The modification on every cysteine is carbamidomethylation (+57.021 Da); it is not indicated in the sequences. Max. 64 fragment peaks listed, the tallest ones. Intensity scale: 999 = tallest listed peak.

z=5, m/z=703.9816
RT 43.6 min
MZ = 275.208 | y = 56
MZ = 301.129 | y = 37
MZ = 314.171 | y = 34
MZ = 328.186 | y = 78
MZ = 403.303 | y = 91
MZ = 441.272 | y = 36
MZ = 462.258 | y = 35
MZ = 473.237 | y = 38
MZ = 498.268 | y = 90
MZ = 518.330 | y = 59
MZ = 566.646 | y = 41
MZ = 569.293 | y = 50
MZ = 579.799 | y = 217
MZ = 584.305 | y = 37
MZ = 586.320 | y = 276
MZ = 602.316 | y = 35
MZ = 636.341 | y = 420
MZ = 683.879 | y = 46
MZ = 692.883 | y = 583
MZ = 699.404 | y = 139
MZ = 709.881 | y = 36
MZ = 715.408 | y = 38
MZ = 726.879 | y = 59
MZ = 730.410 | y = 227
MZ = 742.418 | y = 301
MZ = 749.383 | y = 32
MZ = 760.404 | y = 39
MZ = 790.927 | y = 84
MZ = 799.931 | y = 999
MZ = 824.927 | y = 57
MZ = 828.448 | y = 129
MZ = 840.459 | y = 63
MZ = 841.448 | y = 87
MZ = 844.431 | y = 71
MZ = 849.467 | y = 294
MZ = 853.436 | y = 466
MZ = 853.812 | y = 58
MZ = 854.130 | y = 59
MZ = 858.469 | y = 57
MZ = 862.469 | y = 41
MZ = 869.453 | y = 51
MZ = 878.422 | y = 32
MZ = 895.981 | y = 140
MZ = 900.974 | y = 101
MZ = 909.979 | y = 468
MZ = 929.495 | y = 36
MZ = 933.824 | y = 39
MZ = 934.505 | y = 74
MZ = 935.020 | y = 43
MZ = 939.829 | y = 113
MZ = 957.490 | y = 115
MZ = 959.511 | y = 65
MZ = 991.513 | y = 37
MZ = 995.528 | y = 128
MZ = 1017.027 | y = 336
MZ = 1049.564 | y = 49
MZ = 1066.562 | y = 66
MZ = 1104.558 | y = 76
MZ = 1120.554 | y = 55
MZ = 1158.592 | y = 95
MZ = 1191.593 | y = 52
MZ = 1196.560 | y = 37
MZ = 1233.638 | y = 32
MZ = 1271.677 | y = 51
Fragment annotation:
ion	m/z
y2	275.208
y3	403.303
y4	518.330
y6	730.410
y7	858.469
y8	995.528
y8++	498.268
y9	1158.592
y9++	579.799
y10	1271.677
y10++	636.341
y11++	692.883
y11+++	462.258
y12++	742.418
y13++	799.931
y14++	849.467
y14+++	566.646
y18++	1049.564
y24+++	939.829
b4	473.237
b5	586.320
b6	699.404
b7	828.448
b8	957.490
b9	1104.558
b10	1191.593
b12++	709.881
b13++	760.404
b14++	824.927
b15++	853.436
b15+++	569.293
b16++	909.979
b17++	959.511
b18++	1017.027
b19++	1066.562
b24+++	929.495
y7-H2O	840.459
y7-NH3	841.448
y11-H2O++	683.879
y13-H2O++	790.927
b15-H2O++	844.431
b16-H2O++	900.974
internal YH	301.129
internal VDV	314.171
internal LVD	328.186
internal DVIL	441.272
internal PDDKK	584.305
Proposed peptides: {"TKENILEEFSKVTEGLVDVILYHQPDDKKK": "near certain"}
Modifications: none | Elemental formula: C158H255N39O51 | Bond coverage: 23 of 29 | Protein match: Heterogeneous nuclear ribonucleoprotein R (HNRNPR, O43390) | Residues: 258-287 | Species: Homo sapiens | Observed mass: 3514.872 Da | Stretches of unproven order: T1-N4, K11-V12, P25-D26

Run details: The sample analysed here came from Homo sapiens. Experimental condition: strain: HEK293T; material: cells; treatment: MAGED2 R446C bait; genotype: MAGED2 R446C. Digest: trypsin. Fragmentation by HCD.